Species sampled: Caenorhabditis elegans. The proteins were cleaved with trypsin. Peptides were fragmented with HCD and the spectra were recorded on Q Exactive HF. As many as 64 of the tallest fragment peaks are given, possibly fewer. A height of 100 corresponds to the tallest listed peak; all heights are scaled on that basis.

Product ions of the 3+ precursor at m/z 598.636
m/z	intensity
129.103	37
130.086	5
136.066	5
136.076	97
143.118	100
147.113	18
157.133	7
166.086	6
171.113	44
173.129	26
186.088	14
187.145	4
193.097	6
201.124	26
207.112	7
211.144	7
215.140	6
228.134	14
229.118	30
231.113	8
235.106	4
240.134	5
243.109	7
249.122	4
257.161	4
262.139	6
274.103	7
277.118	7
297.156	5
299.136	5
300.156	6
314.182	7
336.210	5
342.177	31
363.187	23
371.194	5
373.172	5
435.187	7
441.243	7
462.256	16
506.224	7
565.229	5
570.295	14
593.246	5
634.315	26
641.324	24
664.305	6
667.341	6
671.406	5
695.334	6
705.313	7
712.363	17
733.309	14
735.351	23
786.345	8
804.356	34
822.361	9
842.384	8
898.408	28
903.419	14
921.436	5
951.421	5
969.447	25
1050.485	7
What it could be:
- (+57.02)-AGGVVEAAIAYTGDVTDK (prob. 70%)
Precursor neutral mass: 1792.886 Da
Fragment matches: 129.10: y1-H2O+, 130.09: y1-NH3+, 136.08: imm Y, 147.11: y1+, 173.13: internal-VT-CO, 186.09: b2+, 201.12: internal-VT, 207.11: internal-AY-CO, 229.12: internal-VE, 235.11: internal-AY, 243.11: b3+, 262.14: y2+, 274.10: internal-TGD, 300.16: internal-VEA, 314.18: a4+, 342.18: b4+, 363.19: y3+, 371.19: internal-VEAA, 373.17: internal-TGDV, 441.24: b5+, 462.26: y4+, 570.30: b6+, 641.32: b7+, 712.36: b8+, 735.35: y7+, 898.41: y8+, 969.45: y9+